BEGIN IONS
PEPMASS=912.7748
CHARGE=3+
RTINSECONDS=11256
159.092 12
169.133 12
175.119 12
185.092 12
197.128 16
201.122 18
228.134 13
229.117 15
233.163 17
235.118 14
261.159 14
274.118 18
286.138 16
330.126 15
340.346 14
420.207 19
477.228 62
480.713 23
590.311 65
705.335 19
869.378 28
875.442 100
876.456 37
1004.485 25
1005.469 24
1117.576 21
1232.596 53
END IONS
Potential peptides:
1) LFESATDGLAGLDDVDLEGLDIGSADK	probable
Monoisotopic mass: 2735.3025 Da; Mass error: +0.0 ppm; Explained intensity: 70%; Bonds covered: 10 of 26; Precursor neutral mass: 2735.303 Da
Peak assignments: 201.12 [internal LD-CO] | 229.12 [internal LD] | 233.16 [a2] | 261.16 [b2] | 286.14 [internal DGL] | 330.13 [internal DDV] | 420.21 [y4] | 477.23 [b4] | 590.31 [y6] | 705.34 [y7] | 875.44 [y9] | 1004.49 [y10] | 1005.47 [b10] | 1117.58 [y11] | 1232.60 [y12]

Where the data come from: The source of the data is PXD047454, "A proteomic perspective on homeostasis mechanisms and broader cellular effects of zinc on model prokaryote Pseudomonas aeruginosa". The sample was taken from Pseudomonas aeruginosa PAO1. The sample: material: cells; medium: M9 minimal medium; time: 16 h (mid-log phase). Proteins were subjected to digestion with trypsin. Source instrument: Q Exactive.